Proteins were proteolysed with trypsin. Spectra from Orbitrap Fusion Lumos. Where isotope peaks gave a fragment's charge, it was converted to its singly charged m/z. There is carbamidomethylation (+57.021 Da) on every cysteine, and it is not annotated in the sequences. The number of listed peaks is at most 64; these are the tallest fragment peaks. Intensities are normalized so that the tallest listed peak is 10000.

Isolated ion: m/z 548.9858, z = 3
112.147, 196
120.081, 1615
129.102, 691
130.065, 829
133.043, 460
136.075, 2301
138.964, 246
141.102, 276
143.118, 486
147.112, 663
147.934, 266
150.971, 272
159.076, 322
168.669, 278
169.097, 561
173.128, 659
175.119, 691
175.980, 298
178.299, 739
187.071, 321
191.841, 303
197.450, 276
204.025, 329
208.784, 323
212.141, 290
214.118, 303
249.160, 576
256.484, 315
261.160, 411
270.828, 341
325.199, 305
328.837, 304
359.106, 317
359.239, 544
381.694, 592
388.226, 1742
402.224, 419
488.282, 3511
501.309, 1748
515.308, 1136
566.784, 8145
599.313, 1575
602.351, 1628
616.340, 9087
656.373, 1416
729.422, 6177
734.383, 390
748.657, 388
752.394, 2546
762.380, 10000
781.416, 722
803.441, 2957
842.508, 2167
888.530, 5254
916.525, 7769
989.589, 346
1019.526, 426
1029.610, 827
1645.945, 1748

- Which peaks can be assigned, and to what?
  120.08 is immonium F | 175.12 is y1 | 261.16 is internal LF | 359.24 is y3 | 402.22 is b6^2 | 488.28 is y4 | 515.31 is b8^2 | 599.31 is y5-NH3 | 616.34 is y5 | 656.37 is b5 | 729.42 is y6 | 803.44 is b6 | 842.51 is y7 | 888.53 is a7 | 916.53 is b7 | 1029.61 is b8

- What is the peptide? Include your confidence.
  KREELFLLQEALR
Match confidence: very high, 99%

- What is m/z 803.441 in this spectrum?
  m/z 803.441 is due to b6, that is, the first 6 residues (KREELF), charge 1+.

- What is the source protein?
  Kinesin-like protein KIF21B (KIF21B, O75037), residues 946 to 958.

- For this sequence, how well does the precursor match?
  Theoretical m/z 548.9859; mass error -0.2 ppm.